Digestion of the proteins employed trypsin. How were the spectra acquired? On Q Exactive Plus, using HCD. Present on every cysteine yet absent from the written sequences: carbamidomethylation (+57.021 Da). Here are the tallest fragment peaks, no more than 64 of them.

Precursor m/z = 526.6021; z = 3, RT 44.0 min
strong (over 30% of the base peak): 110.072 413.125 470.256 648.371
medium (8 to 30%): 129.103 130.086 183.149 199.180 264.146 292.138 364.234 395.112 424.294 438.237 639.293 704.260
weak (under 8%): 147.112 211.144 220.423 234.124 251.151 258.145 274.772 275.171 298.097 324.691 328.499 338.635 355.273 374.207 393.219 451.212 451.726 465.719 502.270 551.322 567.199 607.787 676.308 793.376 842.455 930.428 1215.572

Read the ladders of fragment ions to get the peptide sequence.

Given a precursor m/z of 526.6021 and a charge of 3+, the neutral mass equals 1576.784 Da.

The y series is read from the C-terminus and starts from water plus a proton (19.018):
y1 147.112: +128.094 = K
y2 275.171: +128.059 = Q
y3 438.237: +163.066 = Y
y4 551.322: +113.085 = L/I
y5 648.371: +97.049 = P
y7 842.455: +194.084 = perhaps G + H (order unknown)
Last y -> MH+ (whole peptide): 735.34 = an unassigned stretch

Series: b; read from: N-terminus; start: a proton (1.007):
b(n) 364.234: +363.227 = an unassigned stretch
b(n) 639.293: +275.059 = perhaps C(+57.02) + D (order unknown)
b(n) 793.376: +154.083 = perhaps G + P (order unknown)
b(n) 930.428: +137.052 = H

Joining the ladders at b 639.293 and y 842.455: 97.05 = P
Joining the ladders at b 793.376 and y 842.455: 57.03 = G

That gives [363.227 Da][275.059 Da]PGHPLYQK; these steps do not settle the rest. L is written for L/I.

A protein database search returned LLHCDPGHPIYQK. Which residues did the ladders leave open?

LLH accounts for the 363.227 gap (calc. 363.227).
C[+57.0215]D accounts for the 275.059 gap (calc. 275.058).
Its calculated mass is 1576.782 Da, and the precursor gives 1576.784.

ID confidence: confident, 99%
Labelled peaks: y1 (147.112); y2 (275.171); y3 (438.237); y4 (551.322); y5 (648.371); y5++ (324.691); y6++ (393.219); y7 (842.455); y8++ (470.256); y10++ (607.787); y11++ (676.308); y11+++ (451.212); b3 (364.234); b5 (639.293); b7 (793.376); b8 (930.428); b8++ (465.719); y1-H2O (129.103); y1-NH3 (130.086); y2-NH3 (258.145); a2 (199.180); internal-PI-CO (183.149); internal-PI (211.144); internal-LH (251.151); internal-HC (298.097); internal-PIY (374.207); internal-HCD (413.125); internal-PIYQ (502.270); immonium H (110.072)